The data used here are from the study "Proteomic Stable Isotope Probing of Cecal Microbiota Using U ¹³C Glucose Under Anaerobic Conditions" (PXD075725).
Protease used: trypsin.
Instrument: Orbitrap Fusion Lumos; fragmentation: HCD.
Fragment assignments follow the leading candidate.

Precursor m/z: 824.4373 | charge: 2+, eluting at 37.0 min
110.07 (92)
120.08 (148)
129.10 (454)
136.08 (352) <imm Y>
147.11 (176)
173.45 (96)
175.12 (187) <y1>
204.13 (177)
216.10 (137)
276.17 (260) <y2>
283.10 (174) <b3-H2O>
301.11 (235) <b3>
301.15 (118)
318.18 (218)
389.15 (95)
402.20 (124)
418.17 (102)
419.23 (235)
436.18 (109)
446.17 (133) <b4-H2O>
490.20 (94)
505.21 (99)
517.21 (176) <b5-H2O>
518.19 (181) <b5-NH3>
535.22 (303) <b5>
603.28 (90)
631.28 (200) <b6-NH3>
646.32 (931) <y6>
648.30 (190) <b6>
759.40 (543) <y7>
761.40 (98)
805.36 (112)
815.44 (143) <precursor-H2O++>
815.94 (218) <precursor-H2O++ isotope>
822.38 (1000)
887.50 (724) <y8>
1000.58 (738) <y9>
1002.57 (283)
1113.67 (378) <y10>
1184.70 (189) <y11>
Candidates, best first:
1. EGNYAIIKLPSGETR (secure, 99%)
Modified residues: none | Calculated mass: 1646.8628 Da | Matched intensity: 61% | Bonds covered: 9 of 14